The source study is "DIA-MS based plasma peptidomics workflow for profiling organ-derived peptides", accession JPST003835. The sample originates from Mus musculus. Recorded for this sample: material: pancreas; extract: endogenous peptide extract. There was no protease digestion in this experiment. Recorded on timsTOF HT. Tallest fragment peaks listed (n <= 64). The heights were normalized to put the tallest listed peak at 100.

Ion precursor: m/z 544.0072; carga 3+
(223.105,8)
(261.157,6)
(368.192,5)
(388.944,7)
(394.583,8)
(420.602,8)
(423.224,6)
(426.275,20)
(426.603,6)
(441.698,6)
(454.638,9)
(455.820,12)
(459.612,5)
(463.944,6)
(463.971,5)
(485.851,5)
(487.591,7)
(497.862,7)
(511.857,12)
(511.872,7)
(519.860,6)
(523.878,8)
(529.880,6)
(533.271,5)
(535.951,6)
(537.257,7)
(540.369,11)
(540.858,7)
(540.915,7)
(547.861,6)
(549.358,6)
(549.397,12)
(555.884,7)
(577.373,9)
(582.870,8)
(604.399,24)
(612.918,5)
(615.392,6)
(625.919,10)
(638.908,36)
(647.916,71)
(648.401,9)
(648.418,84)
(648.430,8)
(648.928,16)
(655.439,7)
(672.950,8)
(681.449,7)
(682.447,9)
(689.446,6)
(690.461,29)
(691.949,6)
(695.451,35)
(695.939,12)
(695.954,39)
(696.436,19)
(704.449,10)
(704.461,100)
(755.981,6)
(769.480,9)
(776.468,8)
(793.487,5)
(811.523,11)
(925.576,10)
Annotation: 223.105 is y2, 423.224 is y4, 511.857 is b9++, 540.369 is b10++, 604.399 is b11++, 647.916 is b12++, 704.461 is b13++, 533.271 is y5-H2O, 638.908 is b12-H2O++, 695.451 is b13-H2O++, 695.939 is b13-NH3++, 769.480 is b14-NH3++, 648.418 is b12++ M+1, 695.954 is b13-H2O++ M+1, 696.436 is b13-NH3++ M+1
Suggested sequence: KNKLKLALIGQSLFG
Confidence: 0.90
Alternatives: none found
Formula: C76H132N20O19 | Explained intensity: 54% | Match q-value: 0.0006 | Source protein: Mitochondrial 10-formyltetrahydrofolate dehydrogenase (Aldh1l2, Q8K009) | Order not fixed by the main ion series: K1-I9, F14-G15